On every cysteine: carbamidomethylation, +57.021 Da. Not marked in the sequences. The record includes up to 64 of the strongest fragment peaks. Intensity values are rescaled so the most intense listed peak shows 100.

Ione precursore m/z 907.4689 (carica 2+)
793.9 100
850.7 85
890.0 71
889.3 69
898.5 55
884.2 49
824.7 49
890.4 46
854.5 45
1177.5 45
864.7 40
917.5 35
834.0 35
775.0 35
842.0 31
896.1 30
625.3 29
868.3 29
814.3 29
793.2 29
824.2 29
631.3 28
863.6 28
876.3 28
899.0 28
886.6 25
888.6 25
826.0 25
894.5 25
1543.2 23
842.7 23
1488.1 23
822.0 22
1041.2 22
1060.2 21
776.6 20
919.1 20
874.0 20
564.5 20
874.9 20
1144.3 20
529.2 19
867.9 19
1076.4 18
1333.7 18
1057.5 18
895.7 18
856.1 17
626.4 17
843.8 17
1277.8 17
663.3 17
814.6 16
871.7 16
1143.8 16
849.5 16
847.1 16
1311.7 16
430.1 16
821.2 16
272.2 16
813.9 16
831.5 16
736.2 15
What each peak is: 272.2 is y2+ +PR | 776.6 is y7+ | 863.6 is y8+ +S | 1177.5 is y11+ +NEA | 793.9 is y14++ +VYF | 850.7 is y15++ +N | 898.5 is prec-H2O++
Best match: INVYFNEASGGKYVPR
Confidence: 99%
Close rivals: none
PTMs: none
Formula: C83H124N22O24
Calculated mass: 1812.9159 Da
Share of listed intensity explained: 19%
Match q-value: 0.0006
Protein match: Tubulin beta-9 chain (TUBB9, P29517)
Species: Arabidopsis thaliana
Observed mass: 1812.923 Da
Residues the ladder does not order: V3-F5, N6-A8, G10-V14, P15-R16

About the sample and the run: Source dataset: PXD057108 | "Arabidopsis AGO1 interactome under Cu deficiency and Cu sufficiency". The sample was sourced from Arabidopsis thaliana. Conditions of this sample: strain: Col-0; material: seedlings; time: 12 days growth; extract: Strep-Tactin affinity purification of TST-AGO1 complexes. The peptides come from proteins digested with trypsin. Setup: Orbitrap Fusion, CID. The fragment scans are low resolution (about ±0.5 m/z).